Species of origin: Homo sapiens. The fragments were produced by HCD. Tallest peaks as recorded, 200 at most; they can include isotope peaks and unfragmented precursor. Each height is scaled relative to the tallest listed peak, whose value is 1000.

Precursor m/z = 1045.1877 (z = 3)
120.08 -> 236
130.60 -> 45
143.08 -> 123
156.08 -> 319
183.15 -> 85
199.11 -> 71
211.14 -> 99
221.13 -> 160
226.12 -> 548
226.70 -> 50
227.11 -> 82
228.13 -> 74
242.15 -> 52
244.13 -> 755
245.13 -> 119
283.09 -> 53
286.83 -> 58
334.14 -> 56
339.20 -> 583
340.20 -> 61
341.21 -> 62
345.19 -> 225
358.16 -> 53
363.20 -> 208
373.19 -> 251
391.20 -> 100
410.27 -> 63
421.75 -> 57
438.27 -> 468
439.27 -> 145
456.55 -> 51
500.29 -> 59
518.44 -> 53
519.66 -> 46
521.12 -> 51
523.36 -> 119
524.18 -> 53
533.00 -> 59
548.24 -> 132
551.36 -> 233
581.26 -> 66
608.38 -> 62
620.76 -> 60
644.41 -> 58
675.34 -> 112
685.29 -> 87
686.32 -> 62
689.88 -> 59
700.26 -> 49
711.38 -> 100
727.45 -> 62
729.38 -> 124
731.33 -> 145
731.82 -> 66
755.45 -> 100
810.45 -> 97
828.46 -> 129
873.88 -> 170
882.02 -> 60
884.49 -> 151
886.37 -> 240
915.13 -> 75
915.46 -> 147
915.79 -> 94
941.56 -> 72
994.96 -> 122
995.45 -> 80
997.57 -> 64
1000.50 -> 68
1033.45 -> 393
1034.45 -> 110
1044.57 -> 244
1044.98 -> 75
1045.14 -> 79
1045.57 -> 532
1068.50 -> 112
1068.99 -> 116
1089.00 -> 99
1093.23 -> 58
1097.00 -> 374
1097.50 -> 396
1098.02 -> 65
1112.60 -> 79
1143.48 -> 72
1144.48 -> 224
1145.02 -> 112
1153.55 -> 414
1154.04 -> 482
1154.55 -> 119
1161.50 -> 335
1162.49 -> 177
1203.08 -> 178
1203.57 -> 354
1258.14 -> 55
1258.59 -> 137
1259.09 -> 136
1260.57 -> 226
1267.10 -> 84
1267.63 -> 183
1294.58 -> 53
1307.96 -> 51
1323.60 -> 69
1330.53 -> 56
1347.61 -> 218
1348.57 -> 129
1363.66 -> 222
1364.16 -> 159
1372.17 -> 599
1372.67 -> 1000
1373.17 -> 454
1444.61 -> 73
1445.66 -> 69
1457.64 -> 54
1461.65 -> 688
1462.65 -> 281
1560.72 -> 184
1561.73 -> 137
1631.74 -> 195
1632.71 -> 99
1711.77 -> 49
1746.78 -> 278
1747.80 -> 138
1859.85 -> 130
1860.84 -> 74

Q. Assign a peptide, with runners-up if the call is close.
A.
1) AATFPLQVLGFEIDAVNSVQFSNHTGYAH | 99%

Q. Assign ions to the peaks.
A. 120.08: imm F, 143.08: b2, 156.08: y1, 183.15: int(PL-CO), 211.14: int(PL), 226.12: b3-H2O, 227.11: y2, 228.13: int(QV), 244.13: b3, 245.13: int(FP), 334.14: y6-H2O++, 339.20: int(PLQ), 340.20: int(PLQ) iso1, 358.16: int(EID), 363.20: a4, 373.19: b4-H2O, 391.20: b4, 438.27: int(PLQV), 439.27: int(PLQV) iso1, 548.24: y5, 551.36: int(PLQVL), 581.26: y10++, 608.38: int(PLQVLG), 685.29: y6, 711.38: b7-H2O, 729.38: b7, 731.33: y13++, 810.45: b8-H2O, 828.46: b8, 873.88: y16++, 886.37: y8, 941.56: b9, 994.96: y18++, 1033.45: y9, 1034.45: y9 iso1, 1068.50: y19++, 1097.00: y20++, 1097.50: y20++ iso1, 1143.48: y10-H2O, 1144.48: y10-NH3, 1145.02: y21-NH3++, 1153.55: y21++, 1154.04: y21++ iso1, 1154.55: y21++ iso2, 1161.50: y10, 1203.08: y22++, 1258.59: y23-NH3++, 1259.09: y23-NH3++ iso1, 1260.57: y11, 1267.10: y23++, 1347.61: y12, 1363.66: b26-H2O++, 1364.16: b26-H2O++ iso1, 1372.17: y25++, 1372.67: y25++ iso1, 1373.17: y25++ iso2, 1444.61: y13-NH3, 1461.65: y13, 1462.65: y13 iso1, 1560.72: y14, 1561.73: y14 iso1, 1631.74: y15, 1746.78: y16, 1859.85: y17, 1860.84: y17 iso1

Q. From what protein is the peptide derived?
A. Pyridoxal kinase (PDXK, O00764), residues 23 to 51.

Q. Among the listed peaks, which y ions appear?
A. y1, y2, y5, y6, y8, y9, y10, y11, y12, y13, y14, y15, y16, y17, y18, y19, y20, y21, y22, y23 and y25.